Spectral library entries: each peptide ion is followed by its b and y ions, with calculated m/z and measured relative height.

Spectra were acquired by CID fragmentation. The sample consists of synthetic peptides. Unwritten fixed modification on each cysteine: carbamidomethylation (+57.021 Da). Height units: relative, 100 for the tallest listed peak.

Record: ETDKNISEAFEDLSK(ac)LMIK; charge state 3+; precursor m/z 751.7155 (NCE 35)
260.197; 16 [y2] / 351.177; 1 [b6(2+)] / 391.237; 30 [y3] / 437.775; 2 [y7(2+)] / 459.214; 2 [b8(2+)] /
474.219; 3 [b4] / 494.733; 5 [b9(2+)] / 504.321; 23 [y4] / 559.810; 6 [y9(2+)] / 568.267; 6 [b10(2+)] /
588.262; 3 [b5] / 633.344; 11 [y10(2+)] / 668.863; 3 [y11(2+)] / 674.427; 27 [y5] / 690.302; 15 [b12(2+)] /
701.346; 6 [b6] / 733.384; 22 [y12(2+)] / 761.459; 31 [y6] / 776.900; 3 [y13(2+)] / 788.378; 3 [b7] /
790.360; 17 [b14(2+)] / 833.442; 2 [y14(2+)] / 874.543; 7 [y7] / 875.413; 28 [b15(2+)] / 890.464; 2 [y15(2+)] /
917.421; 7 [b8] / 931.955; 69 [b16(2+)] / 954.511; 3 [y16(2+)] / 988.458; 29 [b9] / 989.570; 28 [y8] /
997.475; 82 [b17(2+)] / 1012.024; 4 [y17(2+)] / 1054.017; 100 [b18(2+)] / 1062.548; 2 [y18(2+)] / 1118.613; 10 [y9] /
1135.527; 4 [b10] / 1264.569; 2 [b11] / 1265.681; 2 [y10] / 1379.596; 2 [b12]

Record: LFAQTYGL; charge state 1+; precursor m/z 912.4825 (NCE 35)
261.160; 3 [b2] / 332.197; 4 [b3] / 352.187; 3 [y3] / 453.234; 5 [y4] / 460.255; 16 [b4] /
561.303; 21 [b5] / 581.293; 13 [y5] / 652.330; 18 [y6] / 724.366; 100 [b6] / 781.388; 28 [b7] /
799.398; 7 [y7]

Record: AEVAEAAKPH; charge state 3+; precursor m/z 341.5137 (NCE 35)
201.087; 15 [b2] / 262.153; 1 [y5(2+)] / 300.155; 2 [b3] / 326.674; 3 [y6(2+)] / 362.193; 8 [y7(2+)] /
411.727; 100 [y8(2+)] / 452.262; 1 [y4] / 476.248; 7 [y9(2+)] / 523.299; 2 [y5] / 652.341; 1 [y6]

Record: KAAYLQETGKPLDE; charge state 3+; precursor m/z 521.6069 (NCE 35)
148.060; 2 [y1] / 263.087; 12 [y2] / 271.176; 2 [b3] / 274.166; 2 [b5(2+)] / 329.674; 2 [y6(2+)] /
338.195; 22 [b6(2+)] / 380.198; 21 [y7(2+)] / 402.716; 17 [b7(2+)] / 434.240; 13 [b4] / 444.719; 16 [y8(2+)] /
453.240; 34 [b8(2+)] / 473.224; 24 [y4] / 481.751; 4 [b9(2+)] / 508.748; 3 [y9(2+)] / 545.798; 10 [b10(2+)] /
547.324; 27 [b5] / 565.290; 5 [y10(2+)] / 601.319; 7 [y5] / 646.822; 2 [y11(2+)] / 650.867; 22 [b12(2+)] /
658.341; 50 [y6] / 675.382; 17 [b6] / 708.380; 100 [b13(2+)] / 717.859; 2 [y13(2+)] / 759.388; 22 [y7] /
804.425; 11 [b7] / 888.431; 14 [y8]

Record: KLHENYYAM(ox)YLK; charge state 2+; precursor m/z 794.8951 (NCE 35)
242.186; 1 [b2] / 260.197; 3 [y2] / 379.245; 5 [b3] / 393.201; 1 [b6(2+)] / 423.260; 5 [y3] /
508.288; 8 [b4] / 510.251; 3 [b8(2+)] / 570.296; 4 [y4] / 583.769; 16 [b9(2+)] / 605.776; 1 [y9(2+)] /
622.331; 14 [b5] / 641.333; 9 [y5] / 665.300; 29 [b10(2+)] / 674.306; 100 [y10(2+)] / 721.842; 24 [b11(2+)] /
730.848; 37 [y11(2+)] / 785.394; 34 [b6] / 804.396; 6 [y6] / 948.457; 8 [b7] / 967.459; 9 [y7] /
1019.495; 8 [b8] / 1081.502; 31 [y8] / 1166.530; 6 [b9] / 1210.545; 26 [y9] / 1329.593; 9 [b10] /
1347.604; 11 [y10] / 1442.677; 9 [b11] / 1460.688; 2 [y11]

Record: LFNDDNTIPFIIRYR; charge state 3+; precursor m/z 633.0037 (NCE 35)
261.160; 6 [b2] / 482.790; 4 [y7(2+)] / 490.230; 2 [b4] / 539.332; 3 [y8(2+)] / 605.257; 2 [b5] /
646.877; 6 [y10(2+)] / 704.391; 9 [y11(2+)] / 761.904; 12 [y12(2+)] / 818.926; 100 [y13(2+)] / 820.347; 16 [b7] /
892.460; 10 [y14(2+)]

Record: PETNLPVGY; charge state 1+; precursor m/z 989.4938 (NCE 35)
328.150; 9 [b3] / 435.224; 47 [y4] / 442.193; 12 [b4] / 548.308; 13 [y5] / 555.277; 100 [b5] /
652.330; 8 [b6] / 662.351; 2 [y6] / 751.398; 19 [b7] / 763.398; 6 [y7] / 808.420; 17 [b8]

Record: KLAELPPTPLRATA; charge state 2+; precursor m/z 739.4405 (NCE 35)
425.755; 1 [b8(2+)] / 442.266; 2 [b4] / 462.269; 3 [y9(2+)] / 555.350; 25 [b5] / 608.874; 4 [b11(2+)] /
628.378; 5 [y6] / 644.393; 2 [b12(2+)] / 652.403; 3 [b6] / 694.917; 7 [b13(2+)] / 729.425; 1 [y7] /
826.478; 7 [y8] / 850.503; 3 [b8] / 923.531; 100 [y9] / 1036.615; 9 [y10] / 1165.658; 3 [y11] /
1236.695; 5 [y12] / 1349.779; 3 [y13]

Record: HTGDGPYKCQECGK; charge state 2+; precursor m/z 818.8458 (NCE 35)
239.114; 4 [b2] / 364.165; 13 [y3] / 364.654; 1 [b7(2+)] / 411.162; 45 [b4] / 468.184; 2 [b5] /
493.208; 6 [y4] / 565.237; 2 [b6] / 572.746; 3 [b10(2+)] / 585.258; 3 [y9(2+)] / 613.768; 28 [y10(2+)] /
621.266; 4 [y5] / 637.267; 3 [b11(2+)] / 671.282; 2 [y11(2+)] / 699.792; 39 [y12(2+)] / 717.282; 4 [b12(2+)] /
728.300; 16 [b7] / 745.793; 22 [b13(2+)] / 750.316; 60 [y13(2+)] / 781.297; 26 [y6] / 856.395; 12 [b8] /
909.392; 10 [y7] / 1016.425; 1 [b9] / 1072.455; 3 [y8] / 1144.484; 6 [b10] / 1169.508; 11 [y9] /
1226.529; 100 [y10] / 1273.527; 13 [b11] / 1341.556; 5 [y11] / 1398.578; 32 [y12] / 1433.557; 2 [b12] /
1490.579; 2 [b13]